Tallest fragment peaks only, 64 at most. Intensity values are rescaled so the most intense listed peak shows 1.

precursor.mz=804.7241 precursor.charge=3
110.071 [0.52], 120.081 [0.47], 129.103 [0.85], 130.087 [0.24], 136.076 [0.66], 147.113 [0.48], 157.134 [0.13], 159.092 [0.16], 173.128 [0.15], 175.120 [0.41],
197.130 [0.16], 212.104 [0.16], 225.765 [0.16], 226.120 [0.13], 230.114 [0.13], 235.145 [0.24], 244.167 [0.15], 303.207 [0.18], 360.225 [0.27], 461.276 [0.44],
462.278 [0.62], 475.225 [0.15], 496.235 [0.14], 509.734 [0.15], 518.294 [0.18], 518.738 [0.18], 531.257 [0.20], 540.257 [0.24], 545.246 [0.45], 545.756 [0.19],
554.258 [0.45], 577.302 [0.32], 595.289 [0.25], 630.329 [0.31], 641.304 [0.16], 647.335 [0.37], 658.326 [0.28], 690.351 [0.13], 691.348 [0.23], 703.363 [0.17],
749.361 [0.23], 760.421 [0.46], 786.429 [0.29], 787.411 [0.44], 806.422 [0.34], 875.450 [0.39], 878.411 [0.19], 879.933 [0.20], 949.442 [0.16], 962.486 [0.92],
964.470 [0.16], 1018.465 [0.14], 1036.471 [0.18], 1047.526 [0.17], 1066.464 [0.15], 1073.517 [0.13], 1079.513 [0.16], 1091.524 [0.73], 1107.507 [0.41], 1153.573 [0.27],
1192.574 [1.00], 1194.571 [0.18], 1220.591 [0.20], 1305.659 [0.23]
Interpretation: KRDFSDEASALTESDIEETLR - 99%
PTMs: none
Monoisotopic mass: 2411.1452 Da
Bonds covered: 13 of 20
Precursor neutral mass: 2411.150 Da
Order not shown by the fragments: K1-D6, E18-L20
Peak labels:
110.071 [0.52] unassigned, 120.081 [0.47] imm. F, 129.103 [0.85] unassigned, 130.087 [0.24] unassigned, 136.076 [0.66] unassigned, 147.113 [0.48] unassigned, 157.134 [0.13] unassigned, 159.092 [0.16] unassigned, 173.128 [0.15] unassigned, 175.120 [0.41] y1,
197.130 [0.16] unassigned, 212.104 [0.16] int ASA-H2O, 225.765 [0.16] unassigned, 226.120 [0.13] unassigned, 230.114 [0.13] int ASA, 235.145 [0.24] unassigned, 244.167 [0.15] unassigned, 303.207 [0.18] unassigned, 360.225 [0.27] unassigned, 461.276 [0.44] unassigned,
462.278 [0.62] unassigned, 475.225 [0.15] b8 2+, 496.235 [0.14] unassigned, 509.734 [0.15] b9-H2O 2+, 518.294 [0.18] y4, 518.738 [0.18] b9 2+, 531.257 [0.20] unassigned, 540.257 [0.24] unassigned, 545.246 [0.45] b10-H2O 2+, 545.756 [0.19] unassigned,
554.258 [0.45] b10 2+, 577.302 [0.32] unassigned, 595.289 [0.25] unassigned, 630.329 [0.31] unassigned, 641.304 [0.16] unassigned, 647.335 [0.37] y5, 658.326 [0.28] unassigned, 690.351 [0.13] unassigned, 691.348 [0.23] unassigned, 703.363 [0.17] unassigned,
749.361 [0.23] b6, 760.421 [0.46] y6, 786.429 [0.29] unassigned, 787.411 [0.44] unassigned, 806.422 [0.34] unassigned, 875.450 [0.39] y7, 878.411 [0.19] b7, 879.933 [0.20] unassigned, 949.442 [0.16] b8, 962.486 [0.92] y8,
964.470 [0.16] unassigned, 1018.465 [0.14] b9-H2O, 1036.471 [0.18] b9, 1047.526 [0.17] unassigned, 1066.464 [0.15] unassigned, 1073.517 [0.13] y9-H2O, 1079.513 [0.16] a10, 1091.524 [0.73] y9, 1107.507 [0.41] b10, 1153.573 [0.27] unassigned,
1192.574 [1.00] y10, 1194.571 [0.18] unassigned, 1220.591 [0.20] b11, 1305.659 [0.23] y11

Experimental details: Enzyme: trypsin. Fragmentation: HCD.